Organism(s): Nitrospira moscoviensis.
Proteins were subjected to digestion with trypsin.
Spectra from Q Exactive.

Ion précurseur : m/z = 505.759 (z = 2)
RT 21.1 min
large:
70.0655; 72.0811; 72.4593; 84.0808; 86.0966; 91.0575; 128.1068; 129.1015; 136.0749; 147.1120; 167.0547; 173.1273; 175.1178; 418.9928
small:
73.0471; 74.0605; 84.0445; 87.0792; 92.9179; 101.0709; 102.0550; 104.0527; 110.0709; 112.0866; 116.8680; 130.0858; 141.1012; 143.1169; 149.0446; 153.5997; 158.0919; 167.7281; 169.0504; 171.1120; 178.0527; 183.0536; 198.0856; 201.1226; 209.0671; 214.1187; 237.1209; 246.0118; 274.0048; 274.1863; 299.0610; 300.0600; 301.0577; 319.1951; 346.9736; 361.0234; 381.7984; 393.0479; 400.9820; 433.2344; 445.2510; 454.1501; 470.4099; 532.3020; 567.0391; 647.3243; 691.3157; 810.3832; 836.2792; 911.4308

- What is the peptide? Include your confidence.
  1. VTYDVGGTAK	high, 99%

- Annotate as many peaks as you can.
  72.0811 Imm-V; 84.0808 Imm-K-NH3; 129.1015 y1-H2O; 130.0858 y1-NH3; 136.0749 Imm-Y; 147.1120 y1; 173.1273 a2; 201.1226 b2; 319.1951 y3; 433.2344 y5; 532.3020 y6; 647.3243 y7; 810.3832 y8; 911.4308 y9